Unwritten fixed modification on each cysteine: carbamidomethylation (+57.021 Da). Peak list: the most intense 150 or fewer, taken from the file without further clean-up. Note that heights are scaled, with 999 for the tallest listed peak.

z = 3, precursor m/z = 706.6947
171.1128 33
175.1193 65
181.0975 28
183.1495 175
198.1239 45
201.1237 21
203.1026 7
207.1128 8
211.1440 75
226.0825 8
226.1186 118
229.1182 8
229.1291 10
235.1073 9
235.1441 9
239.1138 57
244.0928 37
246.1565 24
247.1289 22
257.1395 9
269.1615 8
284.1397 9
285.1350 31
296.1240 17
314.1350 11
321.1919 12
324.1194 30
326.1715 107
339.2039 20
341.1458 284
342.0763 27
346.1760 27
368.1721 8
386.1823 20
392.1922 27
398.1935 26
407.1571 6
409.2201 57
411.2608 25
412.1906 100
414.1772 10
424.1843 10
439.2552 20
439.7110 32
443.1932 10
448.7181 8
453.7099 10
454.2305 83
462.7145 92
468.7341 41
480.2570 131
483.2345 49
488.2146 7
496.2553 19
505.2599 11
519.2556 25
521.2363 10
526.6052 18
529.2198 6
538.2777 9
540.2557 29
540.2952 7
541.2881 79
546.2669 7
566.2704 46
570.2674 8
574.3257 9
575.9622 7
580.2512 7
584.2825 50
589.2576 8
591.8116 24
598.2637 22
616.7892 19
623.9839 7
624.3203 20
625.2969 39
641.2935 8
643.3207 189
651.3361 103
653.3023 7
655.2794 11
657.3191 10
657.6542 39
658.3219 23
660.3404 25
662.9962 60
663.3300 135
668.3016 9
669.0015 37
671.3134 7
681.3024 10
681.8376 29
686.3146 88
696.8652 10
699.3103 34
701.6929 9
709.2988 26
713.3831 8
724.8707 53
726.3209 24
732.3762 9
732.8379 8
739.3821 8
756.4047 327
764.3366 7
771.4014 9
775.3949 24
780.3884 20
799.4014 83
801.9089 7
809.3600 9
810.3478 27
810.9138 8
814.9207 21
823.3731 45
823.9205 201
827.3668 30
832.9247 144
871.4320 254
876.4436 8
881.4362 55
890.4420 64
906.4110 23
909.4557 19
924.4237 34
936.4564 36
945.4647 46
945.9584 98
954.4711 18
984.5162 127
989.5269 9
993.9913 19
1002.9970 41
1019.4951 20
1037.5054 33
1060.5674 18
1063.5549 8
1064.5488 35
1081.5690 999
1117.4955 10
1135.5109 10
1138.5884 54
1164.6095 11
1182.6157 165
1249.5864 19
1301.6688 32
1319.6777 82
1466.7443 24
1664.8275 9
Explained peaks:
| m/z | ion |
|---|---|
| 175.1193 | y(1) +R |
| 246.1565 | y(2) +A |
| 409.2201 | y(3) +Y |
| 480.2570 | y(4) +A |
| 643.3207 | y(5) +Y |
| 756.4047 | y(6) +L |
| 871.4320 | y(7) +D |
| 984.5162 | y(8) +L |
| 1081.5690 | y(9) +P |
| 541.2881 | y(9)^2 |
| 1182.6157 | y(10) +T |
| 591.8116 | y(10)^2 |
| 1319.6777 | y(11) +H |
| 660.3404 | y(11)^2 |
| 1466.7443 | y(12) +F |
| 832.9247 | y(14)^2 +PT |
| 890.4420 | y(15)^2 +D |
| 954.4711 | y(16)^2 +Q |
| 1002.9970 | y(17)^2 +P |
| 669.0015 | y(17)^3 |
| 211.1440 | b(2) +LP |
| 339.2039 | b(3) +Q |
| 454.2305 | b(4) +D |
| 799.4014 | b(7) +PTF |
| 936.4564 | b(8) +H |
| 468.7341 | b(8)^2 |
| 1037.5054 | b(9) +T |
| 519.2556 | b(9)^2 |
| 624.3203 | b(11)^2 +PL |
| 681.8376 | b(12)^2 +D |
| 229.1291 | y(2)-NH3 |
| 392.1922 | y(3)-NH3 |
| 739.3821 | y(6)-NH3 |
| 1063.5549 | y(9)-H2O |
| 1064.5488 | y(9)-NH3 |
| 1164.6095 | y(10)-H2O |
| 1301.6688 | y(11)-H2O |
| 651.3361 | y(11)-H2O^2 |
| 724.8707 | y(12)-H2O^2 |
| 775.3949 | y(13)-H2O^2 |
| 823.9205 | y(14)-H2O^2 |
| 881.4362 | y(15)-H2O^2 |
| 945.4647 | y(16)-H2O^2 |
| 945.9584 | y(16)-NH3^2 |
| 993.9913 | y(17)-H2O^2 |
| 321.1919 | b(3)-H2O |
| 1019.4951 | b(9)-H2O |
| 810.9138 | b(14)-H2O^2 |
| 183.1495 | a(2) |
| 771.4014 | a(7) |
| 198.1239 | internal PQ-CO |
| 201.1237 | internal LD-CO |
| 207.1128 | internal YA-CO |
| 226.1186 | internal PQ |
| 229.1182 | internal LD |
| 235.1073 | internal YA |
| 239.1138 | internal HT |
| 244.0928 | internal QD |
| 257.1395 | internal FH-CO |
| 285.1350 | internal FH |
| 296.1240 | internal DPT-H2O |
| 314.1350 | internal DPT |
| 326.1715 | internal PLD |
| 341.1458 | internal PQD |
| 346.1760 | internal PTF |
| 368.1721 | internal TFH-H2O |
| 386.1823 | internal TFH |
| 439.2552 | internal PLDL |
| 483.2345 | internal PTFH |
| 584.2825 | internal PTFHT |
| 686.3146 | internal PQDPTF |
Possible identities:
  LPQDPTFHTPLDLYAYAR (99%)
Modified residues: none; Formula: C99H144N24O28; Matched intensity: 76%; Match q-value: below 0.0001; Protein match: Galectin-3-binding protein (Lgals3bp, Q07797); Taxon: Mus musculus; Observed mass: 2117.062 Da; Residues whose order the peaks leave open: P5-T6

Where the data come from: No enzymatic digestion preceded the measurement of these peptides. Measured on Q Exactive.